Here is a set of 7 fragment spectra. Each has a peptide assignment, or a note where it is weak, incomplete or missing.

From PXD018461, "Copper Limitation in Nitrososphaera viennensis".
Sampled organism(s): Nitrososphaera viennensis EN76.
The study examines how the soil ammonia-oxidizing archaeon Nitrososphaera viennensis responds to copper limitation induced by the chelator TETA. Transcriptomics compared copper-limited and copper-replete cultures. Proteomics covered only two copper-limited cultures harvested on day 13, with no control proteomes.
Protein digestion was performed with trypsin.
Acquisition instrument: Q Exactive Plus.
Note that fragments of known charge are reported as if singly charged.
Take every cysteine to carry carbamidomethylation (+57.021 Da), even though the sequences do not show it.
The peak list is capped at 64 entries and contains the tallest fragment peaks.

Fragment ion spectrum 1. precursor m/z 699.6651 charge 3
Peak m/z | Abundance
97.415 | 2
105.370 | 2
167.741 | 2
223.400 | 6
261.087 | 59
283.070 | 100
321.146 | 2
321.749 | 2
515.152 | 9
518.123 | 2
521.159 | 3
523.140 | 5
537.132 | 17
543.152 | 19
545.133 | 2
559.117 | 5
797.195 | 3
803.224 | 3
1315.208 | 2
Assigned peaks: no assignments
Candidate sequences: unknown

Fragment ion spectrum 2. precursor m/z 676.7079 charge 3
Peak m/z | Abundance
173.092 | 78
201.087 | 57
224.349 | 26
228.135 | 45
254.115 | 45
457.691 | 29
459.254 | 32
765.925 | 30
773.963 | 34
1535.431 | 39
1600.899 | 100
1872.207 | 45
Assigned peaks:
173.092  a(2)
201.087  b(2)
228.135  internal AGV
254.115  b(3)-H2O
459.254  y(5)
1600.899  y(15)
Candidate sequences:
* EAAGVAKDVLETTRKPGGTK | 0.60

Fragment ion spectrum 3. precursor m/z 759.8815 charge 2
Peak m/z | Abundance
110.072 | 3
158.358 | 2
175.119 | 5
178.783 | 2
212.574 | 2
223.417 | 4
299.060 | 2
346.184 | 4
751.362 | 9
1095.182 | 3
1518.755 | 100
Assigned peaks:
175.119  y(1)
346.184  y(3)
751.362  prec-NH3++
1518.755  prec
Candidate sequences:
* RNQWIQFAEGNR | 0.60

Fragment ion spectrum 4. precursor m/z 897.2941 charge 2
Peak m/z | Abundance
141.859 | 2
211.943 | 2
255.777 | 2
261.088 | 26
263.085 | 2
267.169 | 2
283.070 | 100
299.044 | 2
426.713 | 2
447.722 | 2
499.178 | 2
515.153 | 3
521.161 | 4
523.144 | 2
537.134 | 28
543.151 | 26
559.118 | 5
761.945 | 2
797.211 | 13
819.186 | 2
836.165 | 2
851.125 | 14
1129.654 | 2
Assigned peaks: no assignments
Candidate sequences: no peptide assigned

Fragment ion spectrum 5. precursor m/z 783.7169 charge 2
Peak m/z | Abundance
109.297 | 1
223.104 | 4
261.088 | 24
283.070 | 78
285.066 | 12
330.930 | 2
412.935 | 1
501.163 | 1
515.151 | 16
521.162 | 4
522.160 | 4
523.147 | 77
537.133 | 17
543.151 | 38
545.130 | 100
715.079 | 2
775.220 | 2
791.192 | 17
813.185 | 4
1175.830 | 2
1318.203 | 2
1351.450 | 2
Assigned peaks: no assignments
Candidate sequences: unidentified

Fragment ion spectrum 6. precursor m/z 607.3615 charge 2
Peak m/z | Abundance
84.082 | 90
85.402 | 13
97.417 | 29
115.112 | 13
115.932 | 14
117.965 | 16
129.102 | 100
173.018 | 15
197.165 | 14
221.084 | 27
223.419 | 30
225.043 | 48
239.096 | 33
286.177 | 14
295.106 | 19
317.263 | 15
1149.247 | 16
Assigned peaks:
84.082  imm. K-NH3
129.102  y(1)-H2O
Candidate sequences:
* KIVTDSNIPVK | 0.60

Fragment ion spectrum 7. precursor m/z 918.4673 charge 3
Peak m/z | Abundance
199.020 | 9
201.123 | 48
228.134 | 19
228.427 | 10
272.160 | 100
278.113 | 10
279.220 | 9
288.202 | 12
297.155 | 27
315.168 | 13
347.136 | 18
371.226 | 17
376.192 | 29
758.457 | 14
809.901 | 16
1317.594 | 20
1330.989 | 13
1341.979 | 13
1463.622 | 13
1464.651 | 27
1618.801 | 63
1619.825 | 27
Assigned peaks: no assignments
Candidate sequences: unassigned